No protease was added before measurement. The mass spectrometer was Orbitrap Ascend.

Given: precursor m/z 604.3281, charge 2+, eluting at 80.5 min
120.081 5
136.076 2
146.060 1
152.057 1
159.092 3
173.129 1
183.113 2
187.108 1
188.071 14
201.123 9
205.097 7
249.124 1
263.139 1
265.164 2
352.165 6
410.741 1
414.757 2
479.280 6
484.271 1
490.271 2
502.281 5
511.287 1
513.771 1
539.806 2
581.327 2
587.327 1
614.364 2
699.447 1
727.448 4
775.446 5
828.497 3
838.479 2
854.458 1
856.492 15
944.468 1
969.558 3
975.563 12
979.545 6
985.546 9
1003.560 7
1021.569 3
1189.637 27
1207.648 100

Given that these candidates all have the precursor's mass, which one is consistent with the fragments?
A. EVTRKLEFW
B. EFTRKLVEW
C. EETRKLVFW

A fits best.

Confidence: very high
Peak annotations: 205.097 [y1]; 352.165 [y2]; 979.545 [y7]; 490.271 [y7^2]; 539.806 [y8^2]; 614.364 [b5]; 727.448 [b6]; 856.492 [b7]; 1003.560 [b8]; 502.281 [b8^2]; 838.479 [b7-18]; 985.546 [b8-18]; 201.123 [a2]; 828.497 [a7]; 975.563 [a8]; 1207.648 [prec]; 120.081 [immonium F]; 159.092 [immonium W]